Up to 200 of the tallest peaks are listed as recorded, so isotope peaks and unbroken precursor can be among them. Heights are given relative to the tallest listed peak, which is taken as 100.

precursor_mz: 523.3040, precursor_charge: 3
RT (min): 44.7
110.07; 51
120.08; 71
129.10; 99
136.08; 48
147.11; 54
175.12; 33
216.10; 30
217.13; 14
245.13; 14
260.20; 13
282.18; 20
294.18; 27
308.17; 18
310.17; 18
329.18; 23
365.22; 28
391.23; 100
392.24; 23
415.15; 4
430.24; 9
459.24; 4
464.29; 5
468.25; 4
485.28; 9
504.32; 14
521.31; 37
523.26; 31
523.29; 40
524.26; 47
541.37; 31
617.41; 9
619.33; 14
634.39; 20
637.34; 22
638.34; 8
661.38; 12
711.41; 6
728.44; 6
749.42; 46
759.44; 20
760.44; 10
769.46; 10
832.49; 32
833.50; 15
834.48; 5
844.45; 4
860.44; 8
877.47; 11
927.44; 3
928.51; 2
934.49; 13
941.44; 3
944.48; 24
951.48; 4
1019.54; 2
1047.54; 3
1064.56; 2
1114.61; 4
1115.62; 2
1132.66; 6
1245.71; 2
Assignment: KHGVNTVSQIIPFK
How sure: 99%
Calculated mass: 1566.8882 Da
Precursor mass error: +1.2 ppm
Explained intensity: 52%
Bonds covered: 8 of 13
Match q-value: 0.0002
Source protein: Ribosomal L1 domain-containing protein 1 (Rsl1d1, Q3TLJ3)
Residues: 119-132
Species: Mus musculus
Order not fixed by the main ion series: K1-G3, V4-T6, S8-Q9
Ion assignments:
110.07	immonium H
120.08	immonium F
129.10	y1-H2O
147.11	y1
216.10	int NT
217.13	int PF-CO
245.13	int PF
294.18	y2
310.17	b6-H2O++
329.18	int SQI
391.23	y3
392.24	y3 M+1
504.32	y4
617.41	y5
619.33	b6-H2O
637.34	b6
638.34	b6 M+1
711.41	b13++
728.44	y6-NH3
832.49	y7
833.50	y7 M+1
1245.71	y11

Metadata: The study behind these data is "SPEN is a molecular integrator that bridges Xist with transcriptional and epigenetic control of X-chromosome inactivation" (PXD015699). Species of origin: Mus musculus. The protease here was trypsin. Spectra were acquired by HCD fragmentation; the instrument was Q Exactive HF-X.